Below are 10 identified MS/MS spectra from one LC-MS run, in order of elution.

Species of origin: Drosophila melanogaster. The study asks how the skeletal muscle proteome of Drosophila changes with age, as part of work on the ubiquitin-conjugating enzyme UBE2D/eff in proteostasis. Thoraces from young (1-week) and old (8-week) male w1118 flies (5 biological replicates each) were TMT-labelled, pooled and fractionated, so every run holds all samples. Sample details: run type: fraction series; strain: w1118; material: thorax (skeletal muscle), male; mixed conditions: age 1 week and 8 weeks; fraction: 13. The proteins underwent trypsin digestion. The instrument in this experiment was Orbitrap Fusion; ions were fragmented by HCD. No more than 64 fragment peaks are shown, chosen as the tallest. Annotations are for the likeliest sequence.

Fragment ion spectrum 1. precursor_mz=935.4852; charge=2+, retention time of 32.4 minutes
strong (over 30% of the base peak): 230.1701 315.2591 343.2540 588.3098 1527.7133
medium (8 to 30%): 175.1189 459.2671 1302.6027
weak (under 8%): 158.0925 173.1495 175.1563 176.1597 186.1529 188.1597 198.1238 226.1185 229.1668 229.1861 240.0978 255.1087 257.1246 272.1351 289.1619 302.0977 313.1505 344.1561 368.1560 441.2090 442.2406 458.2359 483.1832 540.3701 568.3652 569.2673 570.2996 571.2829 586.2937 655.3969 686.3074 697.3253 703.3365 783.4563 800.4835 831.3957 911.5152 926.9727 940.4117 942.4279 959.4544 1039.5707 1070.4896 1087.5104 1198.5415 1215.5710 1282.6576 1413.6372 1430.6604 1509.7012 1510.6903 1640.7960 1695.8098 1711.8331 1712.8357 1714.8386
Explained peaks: 175.1189 (y1) | 289.1619 (y2) | 459.2671 (y4) | 588.3098 (y5) | 703.3365 (y6) | 831.3957 (y7) | 959.4544 (y8) | 1087.5104 (y9) | 1215.5710 (y10) | 1302.6027 (y11) | 1430.6604 (y12) | 1527.7133 (y13) | 343.2540 (b1) | 568.3652 (b3) | 655.3969 (b4) | 783.4563 (b5) | 911.5152 (b6) | 1039.5707 (b7) | 1282.6576 (b9) | 158.0925 (y1-17) | 272.1351 (y2-17) | 442.2406 (y4-17) | 570.2996 (y5-18) | 571.2829 (y5-17) | 686.3074 (y6-17) | 942.4279 (y8-17) | 1070.4896 (y9-17) | 1198.5415 (y10-17) | 1413.6372 (y12-17) | 1509.7012 (y13-18) | 1510.6903 (y13-17) | 315.2591 (a1) | 540.3701 (a3) | 926.9727 (p-17^2) | 198.1238 (internal PQ-28) | 226.1185 (internal PQ) | 257.1246 (internal QQ) | 302.0977 (internal DEG) | 313.1505 (internal PQS) | 344.1561 (internal QSQ) | 441.2090 (internal PQSQ) | 569.2673 (internal PQSQQ) | 697.3253 (internal PQSQQQ) | 230.1701 (cleaved tag)
Candidate sequences:
  (tmt)-LPQSQQQQDEGLNR - very strong
Calculated mass: 1868.9543 Da | Bond coverage: 12 of 13 | Stretches of unproven order: G11-L12

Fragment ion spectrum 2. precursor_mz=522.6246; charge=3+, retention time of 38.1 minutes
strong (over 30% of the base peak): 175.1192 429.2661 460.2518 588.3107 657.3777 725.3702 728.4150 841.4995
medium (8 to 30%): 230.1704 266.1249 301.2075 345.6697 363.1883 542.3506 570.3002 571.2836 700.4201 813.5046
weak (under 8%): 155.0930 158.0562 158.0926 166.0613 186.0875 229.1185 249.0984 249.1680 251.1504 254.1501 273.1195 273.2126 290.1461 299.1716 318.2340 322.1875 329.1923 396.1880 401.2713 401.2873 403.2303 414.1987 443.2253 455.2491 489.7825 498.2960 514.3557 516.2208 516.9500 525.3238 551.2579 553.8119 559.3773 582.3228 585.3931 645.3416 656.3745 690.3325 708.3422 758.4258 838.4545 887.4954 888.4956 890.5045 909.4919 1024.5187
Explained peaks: 175.1192 (y1) | 290.1461 (y2) | 403.2303 (y3) | 460.2518 (y4) | 588.3107 (y5) | 725.3702 (y6) | 363.1883 (y6^2) | 838.4545 (y7) | 909.4919 (y8) | 455.2491 (y8^2) | 1024.5187 (y9) | 301.2075 (b1) | 429.2661 (b2) | 542.3506 (b3) | 657.3777 (b4) | 728.4150 (b5) | 841.4995 (b6) | 489.7825 (b7^2) | 553.8119 (b8^2) | 582.3228 (b9^2) | 158.0926 (y1-17) | 273.1195 (y2-17) | 443.2253 (y4-17) | 570.3002 (y5-18) | 571.2836 (y5-17) | 708.3422 (y6-17) | 525.3238 (b3-17) | 273.2126 (a1) | 401.2713 (a2) | 514.3557 (a3) | 700.4201 (a5) | 813.5046 (a6) | 516.9500 (p-17^3) | 186.0875 (internal QG) | 229.1185 (internal ID) | 251.1504 (internal LH) | 266.1249 (internal HQ) | 299.1716 (internal QGI) | 322.1875 (internal ALH) | 414.1987 (internal QGID) | 230.1704 (cleaved tag)
Candidate sequences:
  (tmt)-AQIDALHQGIDR - very strong
Calculated mass: 1564.8524 Da | Bond coverage: 11 of 11 | Stretches of unproven order: none

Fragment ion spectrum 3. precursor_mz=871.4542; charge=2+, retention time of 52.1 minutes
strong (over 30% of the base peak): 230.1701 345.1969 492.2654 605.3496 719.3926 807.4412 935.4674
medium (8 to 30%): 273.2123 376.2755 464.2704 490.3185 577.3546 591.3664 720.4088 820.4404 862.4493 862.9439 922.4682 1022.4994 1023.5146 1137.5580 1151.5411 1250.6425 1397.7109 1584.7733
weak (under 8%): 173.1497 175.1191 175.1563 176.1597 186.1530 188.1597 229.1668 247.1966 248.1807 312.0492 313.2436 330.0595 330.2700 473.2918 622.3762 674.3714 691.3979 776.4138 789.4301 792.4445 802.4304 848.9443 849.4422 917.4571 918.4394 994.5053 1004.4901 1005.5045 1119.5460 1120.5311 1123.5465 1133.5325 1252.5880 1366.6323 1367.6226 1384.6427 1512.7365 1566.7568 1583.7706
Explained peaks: 376.2755 (y1) | 490.3185 (y2) | 591.3664 (y3) | 720.4088 (y4) | 807.4412 (y5) | 922.4682 (y6) | 1023.5146 (y7) | 1137.5580 (y8) | 1250.6425 (y9) | 1397.7109 (y10) | 345.1969 (b1) | 492.2654 (b2) | 605.3496 (b3) | 719.3926 (b4) | 820.4404 (b5) | 935.4674 (b6) | 1022.4994 (b7) | 1151.5411 (b8) | 1252.5880 (b9) | 1366.6323 (b10) | 473.2918 (y2-17) | 789.4301 (y5-18) | 1005.5045 (y7-18) | 1119.5460 (y8-18) | 1120.5311 (y8-17) | 802.4304 (b5-18) | 917.4571 (b6-18) | 918.4394 (b6-17) | 1004.4901 (b7-18) | 1133.5325 (b8-18) | 464.2704 (a2) | 577.3546 (a3) | 691.3979 (a4) | 792.4445 (a5) | 994.5053 (a7) | 1123.5465 (a8) | 862.4493 (p-18^2) | 862.9439 (p-17^2) | 230.1701 (cleaved tag)
Candidate sequences:
  (tmt)-DFLNTDSETNK(tmt) - very strong
Calculated mass: 1740.8936 Da | Bond coverage: 10 of 10 | Stretches of unproven order: none

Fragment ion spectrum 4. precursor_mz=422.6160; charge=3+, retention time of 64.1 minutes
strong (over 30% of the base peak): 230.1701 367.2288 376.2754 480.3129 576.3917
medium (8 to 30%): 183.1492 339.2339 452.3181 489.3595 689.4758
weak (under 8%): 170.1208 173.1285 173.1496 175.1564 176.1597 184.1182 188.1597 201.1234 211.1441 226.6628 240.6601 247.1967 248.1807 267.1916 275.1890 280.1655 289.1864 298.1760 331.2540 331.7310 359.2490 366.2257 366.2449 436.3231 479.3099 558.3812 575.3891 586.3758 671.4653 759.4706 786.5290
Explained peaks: 376.2754 (y1) | 489.3595 (y2) | 576.3917 (y3) | 689.4758 (y4) | 786.5290 (y5) | 367.2288 (b1) | 184.1182 (b1^2) | 480.3129 (b2) | 240.6601 (b2^2) | 289.1864 (b3^2) | 359.2490 (y1-17) | 558.3812 (y3-18) | 671.4653 (y4-18) | 759.4706 (b5-18) | 339.2339 (a1) | 452.3181 (a2) | 173.1285 (internal IS-28) | 183.1492 (internal LP-28) | 201.1234 (internal IS) | 211.1441 (internal LP) | 280.1655 (internal PIS-18) | 298.1760 (internal PIS) | 230.1701 (cleaved tag)
Candidate sequences:
  (tmt)-HLPISLK(tmt) - very strong
Calculated mass: 1264.8273 Da | Bond coverage: 6 of 6 | Stretches of unproven order: none

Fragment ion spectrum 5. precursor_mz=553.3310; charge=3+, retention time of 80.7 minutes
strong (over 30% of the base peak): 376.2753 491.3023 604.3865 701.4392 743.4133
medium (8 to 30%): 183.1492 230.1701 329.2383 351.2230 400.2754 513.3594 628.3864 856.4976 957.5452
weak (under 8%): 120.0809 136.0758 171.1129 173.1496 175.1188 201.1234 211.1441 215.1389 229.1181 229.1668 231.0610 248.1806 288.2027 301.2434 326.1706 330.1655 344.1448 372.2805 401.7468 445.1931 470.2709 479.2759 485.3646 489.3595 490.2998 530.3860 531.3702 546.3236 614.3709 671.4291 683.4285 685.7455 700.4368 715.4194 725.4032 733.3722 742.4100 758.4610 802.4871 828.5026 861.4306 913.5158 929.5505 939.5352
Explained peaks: 376.2753 (y1) | 491.3023 (y2) | 604.3865 (y3) | 701.4392 (y4) | 351.2230 (y4^2) | 802.4871 (y5) | 401.7468 (y5^2) | 329.2383 (b1) | 400.2754 (b2) | 513.3594 (b3) | 628.3864 (b4) | 743.4133 (b5) | 856.4976 (b6) | 957.5452 (b7) | 683.4285 (y4-18) | 725.4032 (b5-18) | 939.5352 (b7-18) | 301.2434 (a1) | 372.2805 (a2) | 485.3646 (a3) | 715.4194 (a5) | 828.5026 (a6) | 929.5505 (a7) | 183.1492 (internal PI-28) | 201.1234 (internal ID-28) | 211.1441 (internal PI) | 215.1389 (internal IT) | 229.1181 (internal ID) | 231.0610 (internal DD) | 326.1706 (internal PID) | 330.1655 (internal DIT) | 344.1448 (internal IDD) | 445.1931 (internal DDIT) | 230.1701 (cleaved tag)
Candidate sequences:
  (tmt)-VAIDDITPIDK(tmt) - very strong
Calculated mass: 1656.9704 Da | Bond coverage: 10 of 10 | Stretches of unproven order: none

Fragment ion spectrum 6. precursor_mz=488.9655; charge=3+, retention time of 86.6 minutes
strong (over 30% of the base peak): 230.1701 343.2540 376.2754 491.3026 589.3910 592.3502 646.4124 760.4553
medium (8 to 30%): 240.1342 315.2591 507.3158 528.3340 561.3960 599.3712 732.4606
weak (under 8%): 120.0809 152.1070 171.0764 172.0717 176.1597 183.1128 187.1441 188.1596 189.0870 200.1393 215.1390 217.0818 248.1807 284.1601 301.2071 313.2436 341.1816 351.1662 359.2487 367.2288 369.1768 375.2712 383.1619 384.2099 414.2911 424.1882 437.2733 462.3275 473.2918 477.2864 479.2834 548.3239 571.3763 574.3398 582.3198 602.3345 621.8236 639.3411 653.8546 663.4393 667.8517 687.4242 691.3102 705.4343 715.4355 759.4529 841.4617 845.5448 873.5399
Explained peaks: 376.2754 (y1) | 491.3026 (y2) | 592.3502 (y3) | 705.4343 (y4) | 343.2540 (b1) | 589.3910 (b3) | 646.4124 (b4) | 760.4553 (b5) | 873.5399 (b6) | 359.2487 (y1-17) | 473.2918 (y2-18) | 574.3398 (y3-18) | 687.4242 (y4-18) | 479.2834 (y7-18^2) | 571.3763 (b3-18) | 315.2591 (a1) | 462.3275 (a2) | 561.3960 (a3) | 732.4606 (a5) | 845.5448 (a6) | 172.0717 (internal GN) | 187.1441 (internal LT-28) | 189.0870 (internal TD-28) | 215.1390 (internal LT) | 217.0818 (internal TD) | 120.0809 (immonium F) | 230.1701 (cleaved tag)
Candidate sequences:
  (tmt)-IFVGNLTDK(tmt) - very strong
Calculated mass: 1463.8754 Da | Bond coverage: 7 of 8 | Stretches of unproven order: F2-V3

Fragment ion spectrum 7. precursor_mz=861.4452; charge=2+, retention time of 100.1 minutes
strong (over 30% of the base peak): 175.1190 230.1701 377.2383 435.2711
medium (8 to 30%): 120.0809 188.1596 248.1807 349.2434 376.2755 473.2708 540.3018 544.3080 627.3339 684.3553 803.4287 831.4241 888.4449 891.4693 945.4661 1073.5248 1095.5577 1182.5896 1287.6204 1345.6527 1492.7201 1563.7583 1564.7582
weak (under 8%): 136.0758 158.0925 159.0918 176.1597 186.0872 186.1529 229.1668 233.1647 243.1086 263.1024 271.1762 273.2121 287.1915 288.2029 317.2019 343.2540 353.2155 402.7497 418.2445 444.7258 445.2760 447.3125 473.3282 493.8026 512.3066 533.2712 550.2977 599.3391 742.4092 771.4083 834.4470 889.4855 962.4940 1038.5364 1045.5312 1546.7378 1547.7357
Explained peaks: 175.1190 (y1) | 288.2029 (y2) | 435.2711 (y3) | 550.2977 (y4) | 834.4470 (y7) | 891.4693 (y8) | 1038.5364 (y9) | 1095.5577 (y10) | 1182.5896 (y11) | 1345.6527 (y12) | 377.2383 (b1) | 540.3018 (b2) | 627.3339 (b3) | 684.3553 (b4) | 831.4241 (b5) | 888.4449 (b6) | 945.4661 (b7) | 1073.5248 (b8) | 1287.6204 (b10) | 158.0925 (y1-17) | 271.1762 (y2-17) | 418.2445 (y3-17) | 533.2712 (y4-17) | 349.2434 (a1) | 512.3066 (a2) | 599.3391 (a3) | 803.4287 (a5) | 1045.5312 (a8) | 186.0872 (internal GQ) | 243.1086 (internal GGQ) | 263.1024 (internal DF) | 120.0809 (immonium F) | 136.0758 (immonium Y) | 230.1701 (cleaved tag)
Candidate sequences:
  (tmt)-FYSGFGGQVDFIR - very strong
Calculated mass: 1720.8776 Da | Bond coverage: 12 of 12 | Stretches of unproven order: none

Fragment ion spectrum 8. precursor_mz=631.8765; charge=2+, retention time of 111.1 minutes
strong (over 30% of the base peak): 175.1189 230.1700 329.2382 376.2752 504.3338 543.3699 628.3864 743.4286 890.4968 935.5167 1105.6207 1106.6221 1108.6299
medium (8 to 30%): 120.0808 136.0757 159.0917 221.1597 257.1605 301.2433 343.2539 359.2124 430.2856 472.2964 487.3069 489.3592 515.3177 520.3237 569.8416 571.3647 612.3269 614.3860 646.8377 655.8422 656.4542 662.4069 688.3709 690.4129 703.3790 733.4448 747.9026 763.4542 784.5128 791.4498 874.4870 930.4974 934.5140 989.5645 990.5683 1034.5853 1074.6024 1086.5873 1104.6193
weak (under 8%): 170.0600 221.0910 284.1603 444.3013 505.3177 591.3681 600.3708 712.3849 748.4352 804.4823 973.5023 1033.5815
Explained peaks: 175.1189 (y1) | 520.3237 (y4) | 748.4352 (y6) | 934.5140 (y7) | 329.2382 (b1) | 515.3177 (b2) | 614.3860 (b3) | 743.4286 (b4) | 890.4968 (b5) | 989.5645 (b6) | 257.1605 (y2-17) | 301.2433 (a1) | 120.0808 (immonium F) | 159.0917 (immonium W) | 230.1700 (cleaved tag)
Candidate sequences:
  (tmt)-VWVEFVVR - very strong
Calculated mass: 1261.7386 Da | Bond coverage: 7 of 7 | Stretches of unproven order: none

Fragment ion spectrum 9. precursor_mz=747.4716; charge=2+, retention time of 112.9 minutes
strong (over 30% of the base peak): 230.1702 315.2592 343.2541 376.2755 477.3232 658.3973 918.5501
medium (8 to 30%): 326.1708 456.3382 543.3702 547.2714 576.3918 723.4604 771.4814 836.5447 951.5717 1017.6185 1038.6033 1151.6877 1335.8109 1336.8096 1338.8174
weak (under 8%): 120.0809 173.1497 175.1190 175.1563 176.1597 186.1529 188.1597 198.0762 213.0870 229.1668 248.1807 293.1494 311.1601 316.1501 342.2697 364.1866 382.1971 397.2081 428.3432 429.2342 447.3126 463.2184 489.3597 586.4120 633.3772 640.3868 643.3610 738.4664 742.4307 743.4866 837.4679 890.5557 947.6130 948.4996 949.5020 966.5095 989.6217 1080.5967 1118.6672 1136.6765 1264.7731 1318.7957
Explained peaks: 376.2755 (y1) | 477.3232 (y2) | 576.3918 (y3) | 723.4604 (y4) | 836.5447 (y5) | 951.5717 (y6) | 1038.6033 (y7) | 1151.6877 (y8) | 343.2541 (b1) | 456.3382 (b2) | 543.3702 (b3) | 658.3973 (b4) | 771.4814 (b5) | 918.5501 (b6) | 1017.6185 (b7) | 1118.6672 (b8) | 640.3868 (b4-18) | 315.2592 (a1) | 428.3432 (a2) | 743.4866 (a5) | 890.5557 (a6) | 989.6217 (a7) | 738.4664 (p-18^2) | 316.1501 (internal ISD) | 429.2342 (internal ISDI) | 463.2184 (internal SDIF) | 120.0809 (immonium F) | 230.1702 (cleaved tag)
Candidate sequences:
  (tmt)-IISDIFVTK(tmt) - very strong
Calculated mass: 1492.9271 Da | Bond coverage: 8 of 8 | Stretches of unproven order: none

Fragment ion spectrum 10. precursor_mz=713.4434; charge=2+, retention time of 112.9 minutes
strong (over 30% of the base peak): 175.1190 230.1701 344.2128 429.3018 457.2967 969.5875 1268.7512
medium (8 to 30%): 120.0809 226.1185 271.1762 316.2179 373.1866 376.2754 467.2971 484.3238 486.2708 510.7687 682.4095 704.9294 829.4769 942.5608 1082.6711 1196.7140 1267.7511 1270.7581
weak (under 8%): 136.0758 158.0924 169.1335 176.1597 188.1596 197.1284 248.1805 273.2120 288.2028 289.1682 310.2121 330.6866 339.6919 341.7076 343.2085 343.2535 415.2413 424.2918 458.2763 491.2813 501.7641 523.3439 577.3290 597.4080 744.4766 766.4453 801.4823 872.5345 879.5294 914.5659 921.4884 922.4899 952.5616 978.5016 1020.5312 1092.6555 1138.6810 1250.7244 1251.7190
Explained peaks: 175.1190 (y1) | 288.2028 (y2) | 484.3238 (y4) | 597.4080 (y5) | 744.4766 (y6) | 872.5345 (y7) | 969.5875 (y8) | 1082.6711 (y9) | 344.2128 (b1) | 457.2967 (b2) | 682.4095 (b4) | 829.4769 (b5) | 942.5608 (b6) | 1138.6810 (b8) | 158.0924 (y1-17) | 271.1762 (y2-17) | 467.2971 (y4-17) | 952.5616 (y8-17) | 316.2179 (a1) | 429.3018 (a2) | 801.4823 (a5) | 914.5659 (a6) | 704.9294 (p-17^2) | 169.1335 (internal PV-28) | 197.1284 (internal PV) | 226.1185 (internal PQ) | 310.2121 (internal LPV) | 373.1866 (internal PQF) | 486.2708 (internal IPQF) | 120.0809 (immonium F) | 230.1701 (cleaved tag)
Candidate sequences:
  (tmt)-NIPQFLPVLR - very strong
Calculated mass: 1424.8707 Da | Bond coverage: 8 of 9 | Stretches of unproven order: P7-V8